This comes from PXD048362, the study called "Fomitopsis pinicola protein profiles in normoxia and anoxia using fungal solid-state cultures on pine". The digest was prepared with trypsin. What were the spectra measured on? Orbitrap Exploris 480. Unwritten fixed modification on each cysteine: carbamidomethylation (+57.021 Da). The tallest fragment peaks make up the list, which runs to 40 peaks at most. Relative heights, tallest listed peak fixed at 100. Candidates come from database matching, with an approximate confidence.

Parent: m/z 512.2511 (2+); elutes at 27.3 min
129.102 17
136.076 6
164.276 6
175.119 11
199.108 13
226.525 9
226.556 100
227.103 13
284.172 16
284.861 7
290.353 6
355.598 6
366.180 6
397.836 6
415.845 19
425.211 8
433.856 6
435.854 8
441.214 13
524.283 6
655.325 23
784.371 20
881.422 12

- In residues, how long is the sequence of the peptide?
  9 residues in total.

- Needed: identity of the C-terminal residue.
  R (arginine).

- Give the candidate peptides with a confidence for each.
  AAPEMVYSR 99%

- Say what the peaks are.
  y1: 175.119
y3: 425.211
y4: 524.283
y5: 655.325
y6: 784.371
y7: 881.422
y7++: 441.214
Y immonium: 136.076

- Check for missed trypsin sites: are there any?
  None were missed.